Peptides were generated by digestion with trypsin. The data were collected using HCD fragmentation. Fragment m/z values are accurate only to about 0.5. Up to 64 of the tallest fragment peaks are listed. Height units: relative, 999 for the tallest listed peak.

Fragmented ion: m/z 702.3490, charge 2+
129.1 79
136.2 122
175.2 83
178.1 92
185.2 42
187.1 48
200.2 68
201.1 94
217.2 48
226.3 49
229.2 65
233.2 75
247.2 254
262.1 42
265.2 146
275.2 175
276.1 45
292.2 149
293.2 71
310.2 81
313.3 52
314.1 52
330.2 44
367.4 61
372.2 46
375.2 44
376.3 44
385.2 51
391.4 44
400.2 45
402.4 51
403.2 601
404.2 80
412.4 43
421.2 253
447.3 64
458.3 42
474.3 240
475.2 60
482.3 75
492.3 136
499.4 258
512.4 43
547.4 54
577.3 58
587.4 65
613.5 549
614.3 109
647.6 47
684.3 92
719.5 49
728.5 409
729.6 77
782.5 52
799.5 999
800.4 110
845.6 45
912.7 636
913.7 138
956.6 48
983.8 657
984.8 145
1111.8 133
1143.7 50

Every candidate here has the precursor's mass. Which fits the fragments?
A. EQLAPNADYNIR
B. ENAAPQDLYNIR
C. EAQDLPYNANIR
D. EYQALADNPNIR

EYQALADNPNIR (D). How many b and y ions match? 3 for A, 2 for B, 5 for C and 13 for D.

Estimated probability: 99%
Fragment matches: 799.5 is y7, 983.8 is y9, 912.7 is y8, 403.2 is b3-H2O, 613.5 is y5, 728.5 is y6, 499.4 is y4, 421.2 is b3, 474.3 is b4-H2O, 275.2 is b2-H2O, 265.2 is a2, 984.8 is y9 13C, 913.7 is y8 13C, 492.3 is b4, 1111.8 is y10, 136.2 is imm Y, 800.4 is y7 13C, 614.3 is y5 13C, 175.2 is y1, 729.6 is y6 13C, 482.3 is y4-NH3, 587.4 is b5-H2O, 577.3 is a5, 782.5 is y7-NH3, 402.4 is y3, 385.2 is y3-NH3